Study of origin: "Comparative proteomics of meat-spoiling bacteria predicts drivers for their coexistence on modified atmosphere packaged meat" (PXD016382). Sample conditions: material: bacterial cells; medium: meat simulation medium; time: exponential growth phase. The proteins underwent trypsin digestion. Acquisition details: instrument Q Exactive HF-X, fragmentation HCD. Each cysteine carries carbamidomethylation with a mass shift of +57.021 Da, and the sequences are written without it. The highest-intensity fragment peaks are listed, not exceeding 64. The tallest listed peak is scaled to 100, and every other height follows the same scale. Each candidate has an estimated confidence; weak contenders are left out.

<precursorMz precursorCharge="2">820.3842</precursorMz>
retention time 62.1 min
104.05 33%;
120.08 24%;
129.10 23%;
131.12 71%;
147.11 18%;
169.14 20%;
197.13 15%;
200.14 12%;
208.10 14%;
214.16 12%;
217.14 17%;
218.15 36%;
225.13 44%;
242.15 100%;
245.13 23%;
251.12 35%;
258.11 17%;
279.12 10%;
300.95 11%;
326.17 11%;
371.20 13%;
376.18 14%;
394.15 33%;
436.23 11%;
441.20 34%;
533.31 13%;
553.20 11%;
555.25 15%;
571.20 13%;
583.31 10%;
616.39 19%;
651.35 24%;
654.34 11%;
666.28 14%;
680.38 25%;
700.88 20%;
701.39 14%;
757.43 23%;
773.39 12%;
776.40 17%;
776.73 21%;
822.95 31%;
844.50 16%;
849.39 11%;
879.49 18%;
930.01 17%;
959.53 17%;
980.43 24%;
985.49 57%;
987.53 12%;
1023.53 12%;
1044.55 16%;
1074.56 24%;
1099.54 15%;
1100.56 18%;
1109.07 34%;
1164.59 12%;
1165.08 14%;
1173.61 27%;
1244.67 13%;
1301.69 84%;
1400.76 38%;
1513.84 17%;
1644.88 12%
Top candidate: MFDFNPYAAFGMTK
Posterior probability: 0.90
Calculated mass: 1638.7211 Da
Error: +20.0 ppm
Backbone bonds with an ion: 7 of 13
Source protein: Glutathione biosynthesis bifunctional protein GshAB (gshAB, A0AAW9KDN7)
Peaks accounted for: {"147.11": "y1", "436.23": "y4", "654.34": "y6", "985.49": "y9", "1099.54": "y10", "279.12": "b2", "394.15": "b3", "129.10": "y1-H2O", "251.12": "a2", "104.05": "imm M", "120.08": "imm F"}